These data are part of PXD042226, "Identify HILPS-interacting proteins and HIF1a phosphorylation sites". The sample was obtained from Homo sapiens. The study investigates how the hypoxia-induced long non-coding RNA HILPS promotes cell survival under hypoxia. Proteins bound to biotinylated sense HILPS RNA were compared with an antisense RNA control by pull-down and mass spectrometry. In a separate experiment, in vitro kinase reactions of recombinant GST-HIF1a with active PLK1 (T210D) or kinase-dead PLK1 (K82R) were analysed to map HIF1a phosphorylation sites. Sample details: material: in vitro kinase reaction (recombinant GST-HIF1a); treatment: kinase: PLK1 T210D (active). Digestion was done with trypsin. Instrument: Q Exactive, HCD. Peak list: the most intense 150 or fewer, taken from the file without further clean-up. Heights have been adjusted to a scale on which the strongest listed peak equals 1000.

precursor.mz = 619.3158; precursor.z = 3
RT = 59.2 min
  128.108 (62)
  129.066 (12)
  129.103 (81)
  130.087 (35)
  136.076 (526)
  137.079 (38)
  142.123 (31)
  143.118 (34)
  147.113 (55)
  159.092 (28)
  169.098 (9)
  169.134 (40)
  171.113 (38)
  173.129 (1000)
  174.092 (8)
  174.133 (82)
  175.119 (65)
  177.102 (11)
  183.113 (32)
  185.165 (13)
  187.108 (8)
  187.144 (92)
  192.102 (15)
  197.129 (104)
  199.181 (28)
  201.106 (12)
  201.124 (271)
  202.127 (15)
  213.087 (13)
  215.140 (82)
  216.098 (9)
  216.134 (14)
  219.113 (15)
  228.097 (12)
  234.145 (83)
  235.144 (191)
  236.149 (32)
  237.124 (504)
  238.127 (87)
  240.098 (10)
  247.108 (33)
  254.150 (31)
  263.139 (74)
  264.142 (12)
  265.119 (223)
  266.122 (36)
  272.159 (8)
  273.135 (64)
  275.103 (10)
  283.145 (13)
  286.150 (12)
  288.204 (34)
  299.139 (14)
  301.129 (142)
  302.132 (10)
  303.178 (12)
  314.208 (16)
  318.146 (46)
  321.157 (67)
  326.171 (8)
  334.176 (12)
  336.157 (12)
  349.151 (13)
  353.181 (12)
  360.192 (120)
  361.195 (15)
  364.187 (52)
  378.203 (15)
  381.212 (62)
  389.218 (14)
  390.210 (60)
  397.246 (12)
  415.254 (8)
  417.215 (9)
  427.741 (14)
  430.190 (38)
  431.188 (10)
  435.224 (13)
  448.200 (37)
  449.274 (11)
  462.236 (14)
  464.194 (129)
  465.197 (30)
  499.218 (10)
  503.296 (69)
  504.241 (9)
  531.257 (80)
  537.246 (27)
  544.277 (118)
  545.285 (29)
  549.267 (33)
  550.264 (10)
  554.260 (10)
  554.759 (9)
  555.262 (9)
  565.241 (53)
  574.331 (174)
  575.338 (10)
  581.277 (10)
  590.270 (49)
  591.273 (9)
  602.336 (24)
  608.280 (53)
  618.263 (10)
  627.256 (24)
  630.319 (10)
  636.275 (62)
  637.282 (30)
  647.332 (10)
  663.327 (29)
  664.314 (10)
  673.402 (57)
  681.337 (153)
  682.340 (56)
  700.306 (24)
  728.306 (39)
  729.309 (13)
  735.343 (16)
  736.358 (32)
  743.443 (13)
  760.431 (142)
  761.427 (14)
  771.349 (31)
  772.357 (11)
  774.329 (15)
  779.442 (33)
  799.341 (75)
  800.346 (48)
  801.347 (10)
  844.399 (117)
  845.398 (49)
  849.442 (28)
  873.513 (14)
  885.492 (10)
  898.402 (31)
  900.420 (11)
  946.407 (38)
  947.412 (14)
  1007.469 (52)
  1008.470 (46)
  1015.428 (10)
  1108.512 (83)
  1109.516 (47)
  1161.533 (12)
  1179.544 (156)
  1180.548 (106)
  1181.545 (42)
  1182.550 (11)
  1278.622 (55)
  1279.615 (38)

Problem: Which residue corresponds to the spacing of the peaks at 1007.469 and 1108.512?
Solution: gap=101.043; residue=threonine (T); residue mass=101.048

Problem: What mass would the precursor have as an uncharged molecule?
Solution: 1854.926 Da, i.e. (m/z − 1.00728) × 3.

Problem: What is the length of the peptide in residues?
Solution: Length: 15 residues.

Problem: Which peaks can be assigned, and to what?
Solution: 173.129: a2, 136.076: immonium Y, 237.124: internal-TY-CO, 201.124: b2, 265.119: internal-TY, 235.144: internal-YV-CO, 1179.544: y9, 681.337: y5, 301.129: internal-YH, 464.194: internal-YYH, 360.192: internal-ITY-H2O, 544.277: y4, 844.399: y6, 1180.548: y9 isotope, 197.129: internal-IT-H2O, 187.144: internal-IT-CO, 238.127: internal-TY-CO isotope, 234.145: y2, 1108.512: y8, 215.140: internal-IT, 174.133: a2 isotope, 129.103: y1-H2O, 263.139: internal-YV, 273.135: internal-YH-CO, 381.212: y3, 682.340: y5 isotope, 147.113: y1, 1278.622: y10, 565.241: internal-TYYH, 1007.469: y7, 364.187: y3-NH3, 845.398: y6 isotope, 1109.516: y8 isotope, 318.146: internal-ATY-H2O, 1008.470: y7 isotope, 1181.545: y9 2nd isotope, 171.113: internal-VA, 1279.615: y10 isotope, 137.079: immonium Y isotope, 448.200: internal-HYF, 266.122: internal-TY isotope, 130.087: y1-NH3, 143.118: internal-VA-CO, 247.108: internal-TY-H2O, 236.149: internal-YV-CO isotope, 183.113: b2-H2O, 254.150: internal-VAT-H2O, 465.197: internal-YYH isotope, 545.285: y4 isotope, 663.327: y5-H2O, 627.256: internal-YYHY, 314.208: b3, 378.203: internal-ITY, 361.195: internal-ITY-H2O isotope, 202.127: b2 isotope, 216.134: y2-H2O, 435.224: internal-TYVA, 1161.533: y9-H2O, 334.176: internal-YVA, 264.142: internal-YV isotope, 397.246: b4-H2O, 336.157: internal-ATY, 1182.550: y9 3rd isotope, 581.277: y9-H2O^2+, 302.132: internal-YH isotope, 499.218: internal-ATYY, 664.314: y5-NH3, 504.241: y7^2+, 272.159: internal-VAT, 415.254: b4

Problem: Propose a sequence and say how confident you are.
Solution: SIITYVATYYHYFSK, 99%

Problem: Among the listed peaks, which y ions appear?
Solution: y1, y2, y3, y4, y5, y6, y7, y8, y9 and y10.

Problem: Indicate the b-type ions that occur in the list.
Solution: b2, b3 and b4.